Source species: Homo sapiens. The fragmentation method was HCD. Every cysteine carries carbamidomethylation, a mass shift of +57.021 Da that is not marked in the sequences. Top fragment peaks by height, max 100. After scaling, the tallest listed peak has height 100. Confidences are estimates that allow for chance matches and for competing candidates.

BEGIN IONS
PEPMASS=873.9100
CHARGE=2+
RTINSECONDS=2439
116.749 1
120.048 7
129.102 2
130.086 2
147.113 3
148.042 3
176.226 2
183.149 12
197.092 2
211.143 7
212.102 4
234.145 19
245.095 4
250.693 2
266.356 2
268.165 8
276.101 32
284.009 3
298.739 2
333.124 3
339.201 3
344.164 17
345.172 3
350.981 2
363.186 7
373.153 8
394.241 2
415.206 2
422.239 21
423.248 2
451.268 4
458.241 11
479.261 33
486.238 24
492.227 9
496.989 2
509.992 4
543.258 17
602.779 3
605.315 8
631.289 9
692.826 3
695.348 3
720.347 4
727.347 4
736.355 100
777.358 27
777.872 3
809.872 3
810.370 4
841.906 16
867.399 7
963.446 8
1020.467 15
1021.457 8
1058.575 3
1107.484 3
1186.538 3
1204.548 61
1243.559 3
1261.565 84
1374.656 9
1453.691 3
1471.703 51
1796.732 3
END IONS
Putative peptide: AGM(ox)PLGPSGWGDLEESK, probability 90%
Molecular formula: C75H115N19O27S
Precursor error: +7.1 ppm
Bonds covered: 15 of 16
Source protein: Zinc transporter ZIP5 (SLC39A5, Q6ZMH5)
Protein positions: 108-124
Organism: Homo sapiens
Measured neutral mass: 1745.805 Da
Order taken from the database: A1-G2
Assignments: 129.10 [y1-H2O+], 130.09 [y1-NH3+], 147.11 [y1+], 183.15 [int. PL-CO], 211.14 [int. PL], 212.10 [b3-CH4SO+], 234.15 [y2+], 245.10 [int. M(ox)P], 268.17 [int. PLG], 276.10 [b3+], 345.17 [y3-H2O+], 363.19 [y3+], 373.15 [b4+], 422.24 [b5-CH4SO+], 458.24 [a5+], 479.26 [b6-CH4SO+], 486.24 [b5+], 492.23 [y4+], 543.26 [b6+], 602.78 [y11++], 605.32 [y5+], 631.29 [y12++], 720.35 [y6+], 727.35 [b8+], 736.36 [y14++], 777.36 [y7+], 777.87 [y15-CH4SO++], 809.87 [y15++], 810.37 [y15++ M+1], 841.91 [parent-CH4SO++], 963.45 [y8+], 1020.47 [y9+], 1107.48 [y10+], 1186.54 [y11-H2O+], 1204.55 [y11+], 1243.56 [y12-H2O+], 1261.57 [y12+], 1374.66 [y13+], 1453.69 [y14-H2O+], 1471.70 [y14+]